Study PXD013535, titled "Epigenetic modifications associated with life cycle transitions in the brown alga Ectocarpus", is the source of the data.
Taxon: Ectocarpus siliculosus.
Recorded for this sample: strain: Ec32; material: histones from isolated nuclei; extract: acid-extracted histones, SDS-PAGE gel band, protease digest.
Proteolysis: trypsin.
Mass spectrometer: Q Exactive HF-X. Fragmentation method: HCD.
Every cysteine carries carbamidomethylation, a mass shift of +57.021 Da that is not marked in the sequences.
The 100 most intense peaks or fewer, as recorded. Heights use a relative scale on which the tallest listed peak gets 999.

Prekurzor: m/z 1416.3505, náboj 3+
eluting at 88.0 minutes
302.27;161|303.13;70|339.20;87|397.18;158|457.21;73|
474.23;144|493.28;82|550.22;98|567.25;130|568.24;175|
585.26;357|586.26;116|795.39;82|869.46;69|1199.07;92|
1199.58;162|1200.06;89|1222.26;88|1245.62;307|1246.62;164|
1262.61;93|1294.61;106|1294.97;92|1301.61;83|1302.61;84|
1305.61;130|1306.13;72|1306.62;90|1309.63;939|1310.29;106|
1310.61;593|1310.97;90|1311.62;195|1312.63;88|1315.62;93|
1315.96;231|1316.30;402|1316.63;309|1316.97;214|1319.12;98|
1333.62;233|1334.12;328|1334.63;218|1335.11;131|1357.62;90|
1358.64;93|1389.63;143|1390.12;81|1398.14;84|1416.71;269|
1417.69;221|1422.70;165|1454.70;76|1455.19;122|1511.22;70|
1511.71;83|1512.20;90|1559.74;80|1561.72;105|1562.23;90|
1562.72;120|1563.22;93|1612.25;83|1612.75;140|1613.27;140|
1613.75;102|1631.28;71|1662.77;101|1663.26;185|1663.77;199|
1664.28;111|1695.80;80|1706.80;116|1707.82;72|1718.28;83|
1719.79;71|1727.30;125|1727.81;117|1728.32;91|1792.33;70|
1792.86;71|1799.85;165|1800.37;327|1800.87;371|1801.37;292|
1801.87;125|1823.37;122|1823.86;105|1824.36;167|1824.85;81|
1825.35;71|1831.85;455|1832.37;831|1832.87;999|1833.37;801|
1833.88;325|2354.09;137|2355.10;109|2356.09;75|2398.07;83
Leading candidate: STNPGQPIQTTTNLQGPDGCNLFVFHIPNTM[+15.9949]TNEALFR
Confidence: probable
Also possible: n/a
Modifications: oxidation on M31
Elemental formula: C184H284N52O60S2
Share of listed intensity explained: 53%
Bond coverage: 14 of 37
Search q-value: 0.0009
Measured neutral mass: 4246.030 Da
Order not shown by the fragments: S1-N3, P4-G5, P7-I8, N13-Q15, G16-D18, G19-V24, P28-R38
Peak identities: 1309.63 is y11 | 1422.70 is y12 +I | 1559.74 is y13 +H | 1706.80 is y14 +F | 1199.07 is y20^2 | 1333.62 is y23^2 +GPD | 1511.22 is y26^2 +NLQ | 1561.72 is y27^2 +T | 1612.25 is y28^2 +T | 1662.77 is y29^2 +T | 1831.85 is y32^2 +PIQ | 303.13 is b3 +STN | 457.21 is b5 +PG | 585.26 is b6 +Q | 795.39 is b8 +PI | 1245.62 is y11-CH4SO | 1718.28 is y30-NH3^2 | 1823.37 is y32-NH3^2 | 567.25 is b6-H2O | 568.24 is b6-NH3 | 339.20 is internal QPI | 397.18 is internal NPGQ | 493.28 is internal PGQPI | 586.26 is b6 iso1 | 1199.58 is y20^2 iso1 | 1246.62 is y11-CH4SO iso1 | 1334.12 is y23^2 iso1 | 1334.63 is y23^2 iso2 | 1511.71 is y26^2 iso1 | 1512.20 is y26^2 iso2 | 1562.23 is y27^2 iso1 | 1562.72 is y27^2 iso2 | 1563.22 is y27^2 iso3 | 1612.75 is y28^2 iso1 | 1663.26 is y29^2 iso1 | 1663.77 is y29^2 iso2 | 1664.28 is y29^2 iso3 | 1823.86 is y32-NH3^2 iso1 | 1824.36 is y32-NH3^2 iso2 | 1824.85 is y32-NH3^2 iso3 | 1832.37 is y32^2 iso1 | 1832.87 is y32^2 iso2 | 1833.37 is y32^2 iso3